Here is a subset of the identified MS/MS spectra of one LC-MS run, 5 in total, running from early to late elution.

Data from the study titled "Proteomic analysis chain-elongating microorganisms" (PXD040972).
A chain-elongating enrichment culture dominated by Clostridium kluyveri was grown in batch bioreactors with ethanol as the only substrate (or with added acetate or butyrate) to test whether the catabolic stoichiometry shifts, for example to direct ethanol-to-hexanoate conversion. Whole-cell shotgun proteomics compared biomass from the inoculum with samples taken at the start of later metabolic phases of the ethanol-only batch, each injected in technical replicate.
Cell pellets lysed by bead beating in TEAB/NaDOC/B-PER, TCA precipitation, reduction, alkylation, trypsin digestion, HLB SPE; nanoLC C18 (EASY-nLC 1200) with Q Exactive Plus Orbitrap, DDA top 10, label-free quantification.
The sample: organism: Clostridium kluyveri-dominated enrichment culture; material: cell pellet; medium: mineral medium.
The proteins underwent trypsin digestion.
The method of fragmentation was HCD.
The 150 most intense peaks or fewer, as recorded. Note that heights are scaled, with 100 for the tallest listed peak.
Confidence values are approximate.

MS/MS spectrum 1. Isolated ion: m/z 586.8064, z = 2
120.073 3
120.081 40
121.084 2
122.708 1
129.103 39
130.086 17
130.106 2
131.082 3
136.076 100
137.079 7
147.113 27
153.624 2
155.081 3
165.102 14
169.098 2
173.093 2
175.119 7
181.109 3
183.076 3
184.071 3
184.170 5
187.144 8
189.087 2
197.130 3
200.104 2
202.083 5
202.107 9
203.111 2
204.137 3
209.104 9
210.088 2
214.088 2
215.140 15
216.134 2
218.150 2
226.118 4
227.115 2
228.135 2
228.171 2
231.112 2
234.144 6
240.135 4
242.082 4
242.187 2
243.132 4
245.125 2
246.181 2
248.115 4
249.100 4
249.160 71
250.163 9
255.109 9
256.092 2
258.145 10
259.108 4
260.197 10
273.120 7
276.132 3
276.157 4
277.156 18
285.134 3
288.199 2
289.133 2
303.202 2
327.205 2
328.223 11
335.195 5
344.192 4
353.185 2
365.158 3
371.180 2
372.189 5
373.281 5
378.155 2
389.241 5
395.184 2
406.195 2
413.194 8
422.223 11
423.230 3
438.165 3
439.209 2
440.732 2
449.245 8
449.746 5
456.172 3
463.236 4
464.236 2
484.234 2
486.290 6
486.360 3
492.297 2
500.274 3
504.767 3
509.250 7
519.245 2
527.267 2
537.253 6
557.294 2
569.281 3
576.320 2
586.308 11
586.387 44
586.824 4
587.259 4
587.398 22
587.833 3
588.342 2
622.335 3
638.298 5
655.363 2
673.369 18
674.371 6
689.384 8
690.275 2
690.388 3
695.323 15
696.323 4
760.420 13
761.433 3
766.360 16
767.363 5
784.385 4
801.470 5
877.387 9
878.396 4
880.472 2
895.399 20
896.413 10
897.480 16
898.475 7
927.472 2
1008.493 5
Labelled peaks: 147.113 (y1); 276.157 (y2); 389.241 (y3); 689.384 (y6); 760.420 (y7); 897.480 (y8); 449.245 (y8++); 276.132 (b2); 413.194 (b3); 484.234 (b4); 784.385 (b7); 129.103 (y1-H2O); 130.086 (y1-NH3); 258.145 (y2-H2O); 500.274 (y4-NH3); 440.732 (y8-NH3++); 259.108 (b2-NH3); 395.184 (b3-H2O); 766.360 (b7-H2O); 1008.493 (b9-H2O); 372.189 (internal ATAQ); 120.081 (immonium F); 121.084 (immonium F 13C); 130.106 (y1-H2O 13C); 449.746 (y8++ 13C); 690.388 (y6 13C); 767.363 (b7-H2O 13C); 898.475 (y8 13C)
Putative IDs:
1. FQHATAQLEK	0.99
Measured neutral mass: 1171.598 Da

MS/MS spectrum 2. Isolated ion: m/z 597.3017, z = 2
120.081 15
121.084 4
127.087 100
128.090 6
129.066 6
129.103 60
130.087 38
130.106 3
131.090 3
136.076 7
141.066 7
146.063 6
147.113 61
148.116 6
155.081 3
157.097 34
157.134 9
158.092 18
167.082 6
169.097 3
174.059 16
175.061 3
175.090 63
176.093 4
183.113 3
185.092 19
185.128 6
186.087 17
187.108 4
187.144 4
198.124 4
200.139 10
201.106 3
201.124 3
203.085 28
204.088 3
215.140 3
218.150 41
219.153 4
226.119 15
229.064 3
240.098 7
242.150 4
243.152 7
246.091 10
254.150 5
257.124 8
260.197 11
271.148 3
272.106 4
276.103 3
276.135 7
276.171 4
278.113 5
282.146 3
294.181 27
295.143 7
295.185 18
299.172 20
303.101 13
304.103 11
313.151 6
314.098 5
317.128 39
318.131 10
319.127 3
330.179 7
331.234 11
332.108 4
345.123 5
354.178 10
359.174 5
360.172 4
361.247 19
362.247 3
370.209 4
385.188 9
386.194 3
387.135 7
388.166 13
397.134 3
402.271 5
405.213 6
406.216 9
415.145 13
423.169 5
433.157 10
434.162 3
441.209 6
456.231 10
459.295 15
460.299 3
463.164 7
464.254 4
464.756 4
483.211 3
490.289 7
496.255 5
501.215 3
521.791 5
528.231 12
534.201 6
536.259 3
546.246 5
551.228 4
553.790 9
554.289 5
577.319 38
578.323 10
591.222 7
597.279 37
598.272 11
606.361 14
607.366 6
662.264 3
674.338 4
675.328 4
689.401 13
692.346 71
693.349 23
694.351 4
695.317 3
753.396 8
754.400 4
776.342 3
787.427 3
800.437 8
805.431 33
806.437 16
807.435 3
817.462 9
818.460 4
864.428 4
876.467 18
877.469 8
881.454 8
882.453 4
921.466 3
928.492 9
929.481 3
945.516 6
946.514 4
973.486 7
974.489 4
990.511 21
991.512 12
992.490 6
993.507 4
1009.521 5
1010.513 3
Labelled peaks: 147.113 (y1); 218.150 (y2); 331.234 (y3); 402.271 (y4); 459.295 (y5); 606.361 (y6); 753.396 (y7); 881.454 (y8); 1009.521 (y9); 553.790 (y10++); 185.092 (b2); 313.151 (b3); 441.209 (b4); 129.103 (y1-H2O); 130.087 (y1-NH3); 200.139 (y2-H2O); 201.124 (y2-NH3); 689.401 (y7-CH4SO); 817.462 (y8-CH4SO); 864.428 (y8-NH3); 945.516 (y9-CH4SO); 992.490 (y9-NH3); 521.791 (y10-CH4SO++); 167.082 (b2-H2O); 295.143 (b3-H2O); 157.097 (a2); 242.150 (internal GAI); 276.135 (internal FGA); 354.178 (internal PQQ); 423.169 (internal QM[Oxidation]F); 501.215 (internal PQQM[Oxidation]); 551.228 (internal QQM[Oxidation]F); 120.081 (immonium F); 121.084 (immonium F 13C); 130.106 (y1-H2O 13C); 131.090 (y1-NH3 13C); 148.116 (y1 13C); 219.153 (y2 13C); 460.299 (y5 13C); 554.289 (y10++ 13C); 607.366 (y6 13C); 754.400 (y7 13C); 818.460 (y8-CH4SO 13C); 882.453 (y8 13C); 946.514 (y9-CH4SO 13C)
Putative IDs:
1. SPQQM[Oxidation]FGAIAK	0.99
Measured neutral mass: 1192.589 Da

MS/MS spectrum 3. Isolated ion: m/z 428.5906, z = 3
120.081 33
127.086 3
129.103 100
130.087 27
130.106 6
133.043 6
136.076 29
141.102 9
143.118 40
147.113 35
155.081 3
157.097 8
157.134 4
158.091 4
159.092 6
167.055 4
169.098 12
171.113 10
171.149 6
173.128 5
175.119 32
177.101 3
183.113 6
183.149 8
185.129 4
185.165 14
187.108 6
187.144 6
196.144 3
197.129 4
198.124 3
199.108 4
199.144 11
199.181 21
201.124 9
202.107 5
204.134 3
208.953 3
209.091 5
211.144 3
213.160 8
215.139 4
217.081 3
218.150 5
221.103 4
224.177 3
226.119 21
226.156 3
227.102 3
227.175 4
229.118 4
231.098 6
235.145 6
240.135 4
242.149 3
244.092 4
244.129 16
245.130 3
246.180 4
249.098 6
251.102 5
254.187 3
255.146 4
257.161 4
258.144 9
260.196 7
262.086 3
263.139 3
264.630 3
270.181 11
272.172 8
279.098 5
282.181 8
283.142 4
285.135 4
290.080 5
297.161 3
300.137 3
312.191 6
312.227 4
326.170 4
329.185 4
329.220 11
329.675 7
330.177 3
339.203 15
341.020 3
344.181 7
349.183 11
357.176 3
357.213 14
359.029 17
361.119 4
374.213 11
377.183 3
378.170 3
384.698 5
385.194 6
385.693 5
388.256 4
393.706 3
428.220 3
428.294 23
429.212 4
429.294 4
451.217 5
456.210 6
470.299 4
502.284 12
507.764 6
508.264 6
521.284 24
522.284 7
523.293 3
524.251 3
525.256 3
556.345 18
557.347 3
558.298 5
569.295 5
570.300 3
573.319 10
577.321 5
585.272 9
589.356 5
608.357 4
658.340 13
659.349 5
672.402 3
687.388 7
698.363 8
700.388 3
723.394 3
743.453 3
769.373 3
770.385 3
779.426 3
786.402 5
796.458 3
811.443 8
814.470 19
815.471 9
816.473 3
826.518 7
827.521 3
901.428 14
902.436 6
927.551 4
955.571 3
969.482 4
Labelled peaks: 147.113 (y1); 246.180 (y2); 589.356 (y5); 814.470 (y7); 927.551 (y8); 229.118 (b2); 357.213 (b3); 470.299 (b4); 796.458 (b7); 129.103 (y1-H2O); 130.087 (y1-NH3); 700.388 (y6-NH3); 339.203 (b3-H2O); 779.426 (b7-NH3); 201.124 (a2); 329.220 (a3); 130.106 (y1-H2O 13C); 815.471 (y7 13C); 816.473 (y7 13C2)
Putative IDs:
1. IDKLPQTELVK	0.98
Measured neutral mass: 1282.750 Da

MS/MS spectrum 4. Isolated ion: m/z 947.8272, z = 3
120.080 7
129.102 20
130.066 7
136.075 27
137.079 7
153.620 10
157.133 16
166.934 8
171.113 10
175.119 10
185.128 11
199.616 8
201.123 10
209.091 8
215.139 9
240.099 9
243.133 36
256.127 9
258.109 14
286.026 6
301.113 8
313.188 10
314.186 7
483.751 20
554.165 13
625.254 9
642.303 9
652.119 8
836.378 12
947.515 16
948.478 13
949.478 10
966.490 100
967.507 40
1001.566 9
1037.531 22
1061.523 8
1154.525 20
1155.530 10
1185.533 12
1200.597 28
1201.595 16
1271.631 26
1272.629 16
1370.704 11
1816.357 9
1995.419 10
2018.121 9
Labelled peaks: 175.119 (y1); 966.490 (y8); 483.751 (y8++); 1037.531 (y9); 1200.597 (y10); 1271.631 (y11); 1370.704 (y12); 185.128 (b2); 313.188 (b3); 642.303 (b6); 1061.523 (b10); 157.133 (a2); 171.113 (internal VA); 201.123 (internal SL); 240.099 (internal QE-H2O); 258.109 (internal QE); 136.075 (immonium Y); 137.079 (immonium Y 13C); 1201.595 (y10 13C); 1272.629 (y11 13C)
Putative IDs:
1. AIQEAEAYKGPSLIVAYAPC[Carbamidomethyl]INHGLR	0.90
Measured neutral mass: 2840.460 Da

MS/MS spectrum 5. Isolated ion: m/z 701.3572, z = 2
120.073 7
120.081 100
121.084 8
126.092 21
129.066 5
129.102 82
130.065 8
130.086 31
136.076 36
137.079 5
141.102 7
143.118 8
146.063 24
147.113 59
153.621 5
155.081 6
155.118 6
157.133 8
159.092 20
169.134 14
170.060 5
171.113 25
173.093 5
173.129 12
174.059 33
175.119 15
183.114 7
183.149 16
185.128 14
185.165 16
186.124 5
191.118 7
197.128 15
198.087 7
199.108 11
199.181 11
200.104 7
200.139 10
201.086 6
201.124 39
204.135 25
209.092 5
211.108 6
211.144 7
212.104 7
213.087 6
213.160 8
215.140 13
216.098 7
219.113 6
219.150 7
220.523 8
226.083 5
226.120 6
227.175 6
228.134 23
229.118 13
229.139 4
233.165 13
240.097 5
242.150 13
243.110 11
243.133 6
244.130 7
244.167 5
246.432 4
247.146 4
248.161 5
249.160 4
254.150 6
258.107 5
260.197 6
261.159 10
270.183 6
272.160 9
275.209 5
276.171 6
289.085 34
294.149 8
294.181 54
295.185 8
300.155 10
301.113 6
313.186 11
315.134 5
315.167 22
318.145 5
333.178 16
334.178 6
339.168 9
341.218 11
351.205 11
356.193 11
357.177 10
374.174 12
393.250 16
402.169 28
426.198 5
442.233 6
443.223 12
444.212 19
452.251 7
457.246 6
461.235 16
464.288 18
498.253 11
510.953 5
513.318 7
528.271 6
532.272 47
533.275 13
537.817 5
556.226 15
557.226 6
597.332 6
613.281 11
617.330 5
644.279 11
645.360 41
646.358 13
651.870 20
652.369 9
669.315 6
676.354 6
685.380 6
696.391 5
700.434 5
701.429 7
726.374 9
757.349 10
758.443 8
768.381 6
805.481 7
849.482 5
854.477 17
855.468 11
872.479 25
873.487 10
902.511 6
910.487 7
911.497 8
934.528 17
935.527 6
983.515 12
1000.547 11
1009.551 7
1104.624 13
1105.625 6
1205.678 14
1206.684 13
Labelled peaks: 147.113 (y1); 204.135 (y2); 333.178 (y3); 461.235 (y4); 532.272 (y5); 645.360 (y6); 758.443 (y7); 872.479 (y8); 1000.547 (y9); 174.059 (b1); 289.085 (b2); 402.169 (b3); 644.279 (b5); 757.349 (b6); 129.102 (y1-H2O); 130.086 (y1-NH3); 186.124 (y2-H2O); 315.167 (y3-H2O); 443.223 (y4-H2O); 444.212 (y4-NH3); 854.477 (y8-H2O); 983.515 (y9-NH3); 146.063 (a1); 374.174 (a3); 313.186 (internal LAQ); 341.218 (internal NIL); 356.193 (internal LQN); 357.177 (internal DLQ); 442.233 (internal LAQE); 334.178 (y3 13C); 533.275 (y5 13C); 646.358 (y6 13C); 873.487 (y8 13C)
Putative IDs:
1. [Acetyl]-MDLQNILAQEGK	0.99
Measured neutral mass: 1400.700 Da